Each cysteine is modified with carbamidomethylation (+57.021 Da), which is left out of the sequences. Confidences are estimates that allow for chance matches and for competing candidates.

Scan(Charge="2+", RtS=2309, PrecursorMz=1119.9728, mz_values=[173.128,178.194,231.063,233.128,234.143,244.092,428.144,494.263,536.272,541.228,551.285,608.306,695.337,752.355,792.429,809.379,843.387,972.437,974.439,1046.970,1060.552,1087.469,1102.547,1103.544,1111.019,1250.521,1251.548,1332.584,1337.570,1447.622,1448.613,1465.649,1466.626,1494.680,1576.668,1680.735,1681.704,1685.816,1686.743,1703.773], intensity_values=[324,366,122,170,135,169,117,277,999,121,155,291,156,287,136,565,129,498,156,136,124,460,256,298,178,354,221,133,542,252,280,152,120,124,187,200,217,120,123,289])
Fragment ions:
y2: 234.143
y4: 494.263
y5: 551.285
y6: 608.306
y7: 695.337
y8: 752.355
y9: 809.379
y10: 972.437
y11: 1087.469
y12: 1250.521
y13: 1337.570
y14: 1465.649
y16: 1680.735
y14-H2O: 1447.622
y14-NH3: 1448.613
y15-NH3: 1576.668
b5-H2O: 541.228
a2: 173.128
DD internal: 231.063
DQ internal: 244.092
Candidates, best first:
* SIDDQSQQSYDYGGSGGPYSK [0.99]
Share of listed intensity explained: 56% | Source protein: Protein YIPF5 (YIPF5, Q969M3)

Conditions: The origin of the sample is Homo sapiens. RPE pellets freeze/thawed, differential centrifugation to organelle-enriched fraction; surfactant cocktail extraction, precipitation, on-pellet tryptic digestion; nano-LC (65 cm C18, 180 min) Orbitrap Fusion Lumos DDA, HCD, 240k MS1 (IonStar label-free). Sample conditions: material: retinal pigment epithelium, organelle-enriched fraction; clinical group: early AMD (Minnesota Grading System stage 2). Protein cleavage by trypsin. The experiment used Orbitrap Fusion Lumos as its mass spectrometer.